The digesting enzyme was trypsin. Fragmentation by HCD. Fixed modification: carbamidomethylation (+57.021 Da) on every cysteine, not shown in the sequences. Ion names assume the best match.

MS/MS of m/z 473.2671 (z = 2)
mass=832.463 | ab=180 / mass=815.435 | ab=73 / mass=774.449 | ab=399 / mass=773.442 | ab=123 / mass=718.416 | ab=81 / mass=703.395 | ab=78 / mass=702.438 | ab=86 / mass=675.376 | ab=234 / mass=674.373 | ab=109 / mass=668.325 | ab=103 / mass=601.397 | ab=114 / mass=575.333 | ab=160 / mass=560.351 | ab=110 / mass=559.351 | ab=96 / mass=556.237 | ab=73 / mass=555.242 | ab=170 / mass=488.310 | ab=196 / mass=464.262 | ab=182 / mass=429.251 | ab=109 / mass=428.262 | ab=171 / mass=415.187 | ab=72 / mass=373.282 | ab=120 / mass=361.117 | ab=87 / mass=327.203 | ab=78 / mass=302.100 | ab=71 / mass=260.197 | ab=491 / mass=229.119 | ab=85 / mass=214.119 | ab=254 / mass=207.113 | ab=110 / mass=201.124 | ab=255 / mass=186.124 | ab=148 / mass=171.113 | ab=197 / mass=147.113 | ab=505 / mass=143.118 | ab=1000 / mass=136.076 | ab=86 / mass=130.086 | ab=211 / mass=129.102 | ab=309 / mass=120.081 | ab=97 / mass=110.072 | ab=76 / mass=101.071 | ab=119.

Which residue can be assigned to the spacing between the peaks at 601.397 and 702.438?
Observed difference: 101.041. Matching residue: threonine (T). Residue mass: 101.048.

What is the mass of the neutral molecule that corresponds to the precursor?
Neutral mass = 2 × (m/z − 1.00728) = 944.520 Da.

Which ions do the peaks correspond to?
y1+ (147.11); y2+ (260.20); y3+ (373.28); y4+ (488.31); y5+ (601.40); y6+ (702.44); y1-H2O+ (129.10); y1-NH3+ (130.09); b5-H2O+ (555.24); b6-H2O+ (668.33); a1+ (101.07); precursor-H2O++ (464.26)

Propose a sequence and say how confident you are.
QDTLDILK (very high, 99%)

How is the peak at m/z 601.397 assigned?
It is y5+ at m/z 601.397: the last 5 residues (LDILK), charge 1+.

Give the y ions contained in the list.
y1, y2, y3, y4, y5 and y6.